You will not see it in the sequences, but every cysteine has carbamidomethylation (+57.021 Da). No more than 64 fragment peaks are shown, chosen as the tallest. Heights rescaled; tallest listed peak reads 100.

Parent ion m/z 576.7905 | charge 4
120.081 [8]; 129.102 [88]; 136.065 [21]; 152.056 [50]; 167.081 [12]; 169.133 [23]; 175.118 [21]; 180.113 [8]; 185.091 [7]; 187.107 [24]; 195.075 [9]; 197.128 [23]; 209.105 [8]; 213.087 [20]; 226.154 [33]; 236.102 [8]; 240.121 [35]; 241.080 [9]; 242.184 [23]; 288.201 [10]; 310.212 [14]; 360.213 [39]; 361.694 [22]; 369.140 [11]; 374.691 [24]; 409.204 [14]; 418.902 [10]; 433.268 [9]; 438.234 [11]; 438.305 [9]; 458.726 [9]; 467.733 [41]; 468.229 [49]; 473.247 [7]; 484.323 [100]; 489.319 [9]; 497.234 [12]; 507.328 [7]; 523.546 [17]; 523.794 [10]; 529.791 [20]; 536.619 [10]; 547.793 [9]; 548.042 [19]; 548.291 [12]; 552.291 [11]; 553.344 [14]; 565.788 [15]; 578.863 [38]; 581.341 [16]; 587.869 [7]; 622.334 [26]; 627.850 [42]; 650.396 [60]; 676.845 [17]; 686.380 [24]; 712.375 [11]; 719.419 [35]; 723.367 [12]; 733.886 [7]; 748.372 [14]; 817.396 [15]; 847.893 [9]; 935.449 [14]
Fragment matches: 175.12 [y(1)], 288.20 [y(2)], 484.32 [y(4)], 748.37 [y(6)], 374.69 [y(6)(2+)], 676.85 [y(11)(2+)], 553.34 [y(5)-H3PO4], 650.40 [y(6)-H3PO4], 817.40 [y(7)-H3PO4], 409.20 [y(7)-H3PO4(2+)], 473.25 [y(8)-H3PO4(2+)], 529.79 [y(9)-H3PO4(2+)], 627.85 [y(11)-H3PO4(2+)], 733.89 [y(13)-H3PO4(2+)], 241.08 [b(2)-NH3], 369.14 [b(3)-H2O], 497.23 [b(4)-H2O], 723.37 [b(6)-NH3], 361.69 [b(6)-H2O(2+)], 935.45 [b(8)-NH3], 467.73 [b(8)-H2O(2+)], 468.23 [b(8)-NH3(2+)], 565.79 [b(10)-H2O(2+)], 622.33 [b(11)-H2O(2+)], 686.38 [b(12)-H2O(2+)], 552.29 [parent-H3PO4(4+)], 169.13 [int PV-CO], 185.09 [int PD-CO], 197.13 [int PV], 213.09 [int PD], 226.15 [int KP], 242.18 [int LK], 310.21 [int PVL], 438.23 [int PKPD], 438.31 [int PVLK]
Match: QEEKPKPDPVLKS[Phospho]PS[Phospho]PVLR
Certainty: 99%
Calculated monoisotopic mass: 2303.1328 Da | Matched intensity: 59% | Cleavages seen: 5 of 18 | Protein: Eukaryotic translation initiation factor 4 gamma 3 (EIF4G3, O43432) | Location: 218-236 | Species: Homo sapiens | Neutral mass: 2303.133 Da

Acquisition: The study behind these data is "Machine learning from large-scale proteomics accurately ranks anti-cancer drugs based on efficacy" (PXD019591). Derived from Homo sapiens. Proteins were proteolysed with trypsin. The peptides were measured on Q Exactive Plus.